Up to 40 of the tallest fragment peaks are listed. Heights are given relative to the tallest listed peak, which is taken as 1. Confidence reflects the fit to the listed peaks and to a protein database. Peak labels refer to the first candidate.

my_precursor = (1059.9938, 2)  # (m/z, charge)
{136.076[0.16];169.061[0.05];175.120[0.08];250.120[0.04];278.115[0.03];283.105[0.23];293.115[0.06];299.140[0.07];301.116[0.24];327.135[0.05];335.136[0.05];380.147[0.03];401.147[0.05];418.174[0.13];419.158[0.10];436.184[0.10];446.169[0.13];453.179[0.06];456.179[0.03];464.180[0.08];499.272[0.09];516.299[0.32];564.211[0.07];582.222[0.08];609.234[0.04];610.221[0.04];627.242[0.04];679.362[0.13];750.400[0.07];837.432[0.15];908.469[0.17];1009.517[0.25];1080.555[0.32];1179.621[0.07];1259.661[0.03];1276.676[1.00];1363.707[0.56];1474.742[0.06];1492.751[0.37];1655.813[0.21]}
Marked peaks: 175.120 [y1]; 516.299 [y4]; 679.362 [y5]; 750.400 [y6]; 837.432 [y7]; 908.469 [y8]; 1009.517 [y9]; 1080.555 [y10]; 1179.621 [y11]; 1276.676 [y12]; 1363.707 [y13]; 1492.751 [y14]; 1655.813 [y15]; 301.116 [b3]; 464.180 [b4]; 627.242 [b5]; 499.272 [y4-NH3]; 1474.742 [y14-H2O]; 169.061 [b2-H2O]; 283.105 [b3-H2O]; 446.169 [b4-H2O]; 609.234 [b5-H2O]; 610.221 [b5-NH3]; 436.184 [a4]; 250.120 [NY-CO internal]; 278.115 [NY internal]; 293.115 [YE internal]; 299.140 [YY-CO internal]; 327.135 [YY internal]; 335.136 [GNY internal]; 380.147 [YES internal]; 456.179 [YYE internal]; 136.076 [immonium Y]
Proposed sequence: EGNYYESPVATASAYPLMR
Est. probability: 99%
Also possible: none
Molecular formula: C94H139N23O31S
Monoisotopic mass: 2117.9728 Da
Error: +0.1 ppm
Intensity explained: 91%
From protein: RagB/SusD family nutrient uptake outer membrane protein (CUB97_06185, A0A2M8M9H4)
Residues: 393-411
Organism: Prevotella intermedia
Neutral mass: 2117.973 Da
Cleavage: one end was not made by the enzyme

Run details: Source organism: Prevotella intermedia ATCC 25611 = DSM 20706. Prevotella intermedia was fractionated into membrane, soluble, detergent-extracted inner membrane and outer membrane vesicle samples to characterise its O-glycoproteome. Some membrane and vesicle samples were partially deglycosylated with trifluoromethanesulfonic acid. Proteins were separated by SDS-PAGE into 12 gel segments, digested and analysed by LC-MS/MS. Recorded for this sample: strain: ATCC 25611. Proteolysis: trypsin. The instrument was Orbitrap Fusion Lumos.